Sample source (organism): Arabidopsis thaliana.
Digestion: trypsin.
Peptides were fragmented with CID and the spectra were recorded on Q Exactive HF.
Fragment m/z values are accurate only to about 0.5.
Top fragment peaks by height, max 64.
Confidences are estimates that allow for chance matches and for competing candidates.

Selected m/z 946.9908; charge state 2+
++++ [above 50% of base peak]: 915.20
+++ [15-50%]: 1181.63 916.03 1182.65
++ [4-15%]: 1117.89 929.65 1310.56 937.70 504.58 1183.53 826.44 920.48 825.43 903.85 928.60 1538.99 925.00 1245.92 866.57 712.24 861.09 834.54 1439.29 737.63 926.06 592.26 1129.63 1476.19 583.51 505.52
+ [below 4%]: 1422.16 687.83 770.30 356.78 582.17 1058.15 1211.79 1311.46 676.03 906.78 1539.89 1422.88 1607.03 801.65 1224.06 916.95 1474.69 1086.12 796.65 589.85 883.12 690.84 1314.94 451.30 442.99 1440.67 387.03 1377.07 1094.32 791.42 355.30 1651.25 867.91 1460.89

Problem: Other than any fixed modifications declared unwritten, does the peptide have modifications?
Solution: Yes. Modification list: oxidation on M8.

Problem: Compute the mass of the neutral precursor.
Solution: 1891.967 Da = 2 × (m/z − 1.00728).

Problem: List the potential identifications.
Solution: LIQVEEPM[+15.9949]AEASKYLR, almost certain

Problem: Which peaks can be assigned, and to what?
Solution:
m/z 355.30: b3+
m/z 451.30: y3+
m/z 583.51: b5+
m/z 737.63: y6+
m/z 791.42: b7-H2O+
m/z 866.57: y7+
m/z 920.48: y8-NH3+
m/z 928.60: a8+
m/z 937.70: y8+
m/z 1181.63: y10+
m/z 1182.65: y10+ iso1
m/z 1310.56: y11+
m/z 1311.46: y11+ iso1
m/z 1538.99: y13+
m/z 1539.89: y13+ iso1

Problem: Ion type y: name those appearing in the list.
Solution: y3, y6, y7, y8, y10, y11 and y13.

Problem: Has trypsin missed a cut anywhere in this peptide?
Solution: The sequence shows 1: after K13.